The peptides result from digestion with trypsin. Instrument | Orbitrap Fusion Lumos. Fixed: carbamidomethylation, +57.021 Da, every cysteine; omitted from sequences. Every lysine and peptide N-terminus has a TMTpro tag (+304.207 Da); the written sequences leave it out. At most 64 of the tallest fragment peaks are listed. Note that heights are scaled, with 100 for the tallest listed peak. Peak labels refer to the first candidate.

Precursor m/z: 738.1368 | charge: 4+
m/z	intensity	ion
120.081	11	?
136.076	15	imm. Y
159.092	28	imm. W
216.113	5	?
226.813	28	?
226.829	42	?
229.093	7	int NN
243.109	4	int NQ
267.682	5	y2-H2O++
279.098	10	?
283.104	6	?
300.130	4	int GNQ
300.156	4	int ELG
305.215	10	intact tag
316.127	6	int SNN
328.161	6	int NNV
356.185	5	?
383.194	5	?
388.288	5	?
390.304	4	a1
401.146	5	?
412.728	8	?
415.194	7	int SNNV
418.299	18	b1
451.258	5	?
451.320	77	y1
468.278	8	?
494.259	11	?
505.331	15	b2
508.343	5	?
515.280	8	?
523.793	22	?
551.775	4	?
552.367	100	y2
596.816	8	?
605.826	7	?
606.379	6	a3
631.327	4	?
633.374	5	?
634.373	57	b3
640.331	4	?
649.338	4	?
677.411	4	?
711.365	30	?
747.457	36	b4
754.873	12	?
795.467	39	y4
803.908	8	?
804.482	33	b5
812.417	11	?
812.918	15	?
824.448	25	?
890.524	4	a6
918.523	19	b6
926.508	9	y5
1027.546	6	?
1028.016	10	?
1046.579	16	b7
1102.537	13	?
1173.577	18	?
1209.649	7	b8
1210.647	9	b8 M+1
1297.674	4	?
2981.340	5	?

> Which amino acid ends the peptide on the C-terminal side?
The residue is lysine (K).

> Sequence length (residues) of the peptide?
21 residues in total.

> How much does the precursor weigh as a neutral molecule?
Computed: 2948.518 Da. Method: (m/z − 1.00728) × 4.

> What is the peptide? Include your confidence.
LSELGNQYSNNVLDATMGWTK
Chance of being right: 99%

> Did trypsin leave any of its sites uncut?
Count: 0.

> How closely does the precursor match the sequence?
Calc. m/z 738.1373, error -0.6 ppm.